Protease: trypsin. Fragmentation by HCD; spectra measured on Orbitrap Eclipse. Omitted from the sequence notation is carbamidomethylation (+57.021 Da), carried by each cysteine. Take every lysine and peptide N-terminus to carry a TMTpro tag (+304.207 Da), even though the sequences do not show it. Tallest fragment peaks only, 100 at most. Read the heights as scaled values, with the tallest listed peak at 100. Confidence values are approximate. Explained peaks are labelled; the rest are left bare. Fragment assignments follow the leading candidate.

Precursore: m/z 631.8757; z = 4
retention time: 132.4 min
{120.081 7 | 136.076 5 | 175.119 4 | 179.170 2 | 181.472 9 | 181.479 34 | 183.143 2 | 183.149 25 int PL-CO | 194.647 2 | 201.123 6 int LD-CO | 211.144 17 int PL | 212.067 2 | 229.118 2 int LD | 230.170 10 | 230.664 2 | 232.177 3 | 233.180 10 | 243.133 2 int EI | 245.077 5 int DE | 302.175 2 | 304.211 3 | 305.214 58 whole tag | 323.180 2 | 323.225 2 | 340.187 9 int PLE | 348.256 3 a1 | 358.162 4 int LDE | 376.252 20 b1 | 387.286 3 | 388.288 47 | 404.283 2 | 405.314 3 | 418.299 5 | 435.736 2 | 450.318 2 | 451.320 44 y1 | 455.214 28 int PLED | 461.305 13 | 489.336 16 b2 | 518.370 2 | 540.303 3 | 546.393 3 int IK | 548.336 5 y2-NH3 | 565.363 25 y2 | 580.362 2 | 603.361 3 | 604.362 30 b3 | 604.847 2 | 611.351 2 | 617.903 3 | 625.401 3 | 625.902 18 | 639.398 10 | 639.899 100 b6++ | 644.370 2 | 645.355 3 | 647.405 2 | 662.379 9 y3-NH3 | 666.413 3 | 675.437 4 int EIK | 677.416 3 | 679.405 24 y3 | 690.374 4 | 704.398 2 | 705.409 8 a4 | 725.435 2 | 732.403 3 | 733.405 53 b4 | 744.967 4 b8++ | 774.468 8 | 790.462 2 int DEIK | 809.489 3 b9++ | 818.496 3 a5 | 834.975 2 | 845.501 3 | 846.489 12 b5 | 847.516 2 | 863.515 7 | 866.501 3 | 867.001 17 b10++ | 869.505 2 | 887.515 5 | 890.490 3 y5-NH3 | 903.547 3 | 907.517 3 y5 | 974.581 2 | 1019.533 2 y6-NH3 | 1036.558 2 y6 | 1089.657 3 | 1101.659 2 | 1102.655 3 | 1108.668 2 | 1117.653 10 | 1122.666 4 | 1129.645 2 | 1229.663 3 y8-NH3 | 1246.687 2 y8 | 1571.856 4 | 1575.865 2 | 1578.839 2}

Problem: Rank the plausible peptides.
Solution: ALDEIKPLEDLNNK
Reliability: confident
Other possibilities: none close

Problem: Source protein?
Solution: Sodium channel protein type 2 subunit alpha (SCN2A, Q99250, Homo sapiens), residues 1035 to 1048; it is shared, with other genes numbering 1.